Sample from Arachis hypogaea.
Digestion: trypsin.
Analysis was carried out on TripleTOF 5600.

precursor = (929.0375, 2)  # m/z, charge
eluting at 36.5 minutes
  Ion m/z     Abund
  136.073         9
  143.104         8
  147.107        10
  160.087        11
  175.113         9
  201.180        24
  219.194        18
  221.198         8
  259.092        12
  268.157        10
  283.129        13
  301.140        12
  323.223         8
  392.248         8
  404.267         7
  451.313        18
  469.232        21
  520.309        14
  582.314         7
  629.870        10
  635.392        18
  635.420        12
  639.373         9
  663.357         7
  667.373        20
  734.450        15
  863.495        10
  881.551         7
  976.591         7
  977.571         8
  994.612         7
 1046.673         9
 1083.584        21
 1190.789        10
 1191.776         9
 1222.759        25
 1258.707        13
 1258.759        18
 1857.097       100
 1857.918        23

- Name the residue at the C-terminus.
  K = lysine.

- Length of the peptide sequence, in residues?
  It has 11 residues.

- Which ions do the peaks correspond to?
  451.313 [y1 +K[iTRAQ8plex]]; 635.392 [y3 +PS]; 881.551 [y5 +FV]; 994.612 [y6 +L]; 392.248 [b1 +[iTRAQ8plex]-S]; 520.309 [b2 +Q]; 667.373 [b3 +F]; 863.495 [b5 +PV]; 976.591 [b6 +L]; 639.373 [a3]

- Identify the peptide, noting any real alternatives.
  [iTRAQ8plex]-SQFPVLFVPSK[iTRAQ8plex], very strong, 99%

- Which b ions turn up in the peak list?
  b1, b2, b3, b5 and b6.

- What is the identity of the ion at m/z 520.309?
  m/z 520.309 = b2; the first 2 residues (SQ), charge 1+.